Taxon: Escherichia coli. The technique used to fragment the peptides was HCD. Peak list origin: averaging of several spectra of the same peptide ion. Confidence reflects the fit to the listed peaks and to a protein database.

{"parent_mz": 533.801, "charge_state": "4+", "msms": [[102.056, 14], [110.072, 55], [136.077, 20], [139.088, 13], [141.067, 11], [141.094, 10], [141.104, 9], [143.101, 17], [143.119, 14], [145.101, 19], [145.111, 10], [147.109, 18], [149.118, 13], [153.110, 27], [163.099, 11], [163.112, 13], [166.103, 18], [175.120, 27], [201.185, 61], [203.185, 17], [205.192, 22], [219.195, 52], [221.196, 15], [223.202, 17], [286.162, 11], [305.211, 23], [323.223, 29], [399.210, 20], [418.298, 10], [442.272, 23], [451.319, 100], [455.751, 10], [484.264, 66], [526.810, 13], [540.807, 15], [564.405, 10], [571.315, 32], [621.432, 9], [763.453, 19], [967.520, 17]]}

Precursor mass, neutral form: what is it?
It comes to 2131.175 Da, via (m/z − 1.00728) × 4.

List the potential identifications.
(+304.21)-HEPELGLASGTDGLK(+304.21), probability 99%

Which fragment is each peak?
y1	451.319
b6^2	484.264
imm(H)	110.072
b2	571.315
cleaved tag	305.211
b1	442.272
b4^2	399.210
b6	967.520
b7^2	540.807
imm(E)	102.056
y8^2	526.810
b2^2	286.162
y2	564.405
b5^2	455.751
y3	621.432